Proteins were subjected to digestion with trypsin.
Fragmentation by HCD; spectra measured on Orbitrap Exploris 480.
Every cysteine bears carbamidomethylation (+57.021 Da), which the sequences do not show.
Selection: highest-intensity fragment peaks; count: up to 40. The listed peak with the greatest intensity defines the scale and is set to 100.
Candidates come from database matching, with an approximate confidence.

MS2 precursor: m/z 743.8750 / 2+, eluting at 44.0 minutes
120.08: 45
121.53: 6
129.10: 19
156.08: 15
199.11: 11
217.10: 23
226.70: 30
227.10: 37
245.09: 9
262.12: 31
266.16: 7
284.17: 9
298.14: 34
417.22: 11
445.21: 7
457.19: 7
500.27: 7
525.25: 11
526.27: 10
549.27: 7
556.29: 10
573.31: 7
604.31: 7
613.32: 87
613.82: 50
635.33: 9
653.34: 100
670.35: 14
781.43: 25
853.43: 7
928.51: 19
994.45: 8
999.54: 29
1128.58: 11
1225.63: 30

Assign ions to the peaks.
{"120.08": "F immonium", "129.10": "y1-H2O", "199.11": "internal PE-CO", "227.10": "internal PE", "245.09": "b2-NH3", "262.12": "b2", "266.16": "y2-H2O", "284.17": "y2", "298.14": "internal PEA", "445.21": "internal PEAF", "500.27": "y9++", "556.29": "y5", "573.31": "internal PEAFK", "604.31": "y11-H2O++", "613.32": "y11++", "635.33": "y6-H2O", "653.34": "y6", "670.35": "y12++", "781.43": "y7", "928.51": "y8", "999.54": "y9", "1128.58": "y10", "1225.63": "y11"}

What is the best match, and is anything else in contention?
FNPEAFKPGNTHK [0.99]

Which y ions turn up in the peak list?
y2, y5, y6, y7, y8, y9, y10, y11 and y12.

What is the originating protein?
Protein RRP5 homolog (PDCD11, Q14690), residues 406 to 418.